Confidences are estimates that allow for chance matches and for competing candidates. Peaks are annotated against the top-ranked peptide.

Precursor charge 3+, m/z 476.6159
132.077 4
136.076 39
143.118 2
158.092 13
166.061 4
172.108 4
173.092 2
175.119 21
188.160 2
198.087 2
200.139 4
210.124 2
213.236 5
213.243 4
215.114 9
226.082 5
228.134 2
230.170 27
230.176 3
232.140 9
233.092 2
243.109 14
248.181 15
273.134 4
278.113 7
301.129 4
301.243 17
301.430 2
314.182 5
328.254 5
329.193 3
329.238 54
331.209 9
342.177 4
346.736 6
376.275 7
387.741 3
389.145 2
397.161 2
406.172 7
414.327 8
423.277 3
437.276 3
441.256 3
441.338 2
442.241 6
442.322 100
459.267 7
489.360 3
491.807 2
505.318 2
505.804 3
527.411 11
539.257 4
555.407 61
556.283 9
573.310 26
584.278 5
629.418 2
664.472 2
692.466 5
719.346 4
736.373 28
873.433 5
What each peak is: y1 +R 175.119, y2 +G 232.140, y3 +V 331.209, y4 +Q 459.267, y5 +N 573.310, y6 +Y 736.373, y7 +H 873.433, b1 +(tmt)-V 329.238, b2 +L 442.322, b3 +I 555.407, b4 +H 692.466, b4^2+ 346.736, y1-17 158.092, y2-17 215.114, y3-17 314.182, y4-18 441.256, y4-17 442.241, y5-17 556.283, y6-17 719.346, a1 301.243, a2 414.327, a3 527.411, a4 664.472, internal QV-28 200.139, internal QV 228.134, internal NQ 243.109, internal HY-28 273.134, internal YN 278.113, internal HY 301.129, internal NQV 342.177, internal YNQ 406.172, imm(Y) 136.076, intact tag 230.170
Sequence: (tmt)-VLIHYNQVGR (confident, 99%)
Mods: a TMT 6/10/11-plex tag on the N-terminus; Calculated monoisotopic mass: 1426.8248 Da; Error: +0.8 ppm; Cleavages seen: 9 of 9; Order not fixed by the main ion series: none

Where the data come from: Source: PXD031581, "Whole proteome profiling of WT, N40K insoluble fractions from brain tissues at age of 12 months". The specimen is from Mus musculus. Recorded for this sample: run type: fraction series; material: hippocampus; time: 12 months of age; extract: RIPA-insoluble fraction (8 M urea, 2% SDS); tmt mix: wild type and N40K transgenic; fraction: 29. Protein cleavage by trypsin. Fragmentation by HCD; spectra measured on Q Exactive HF.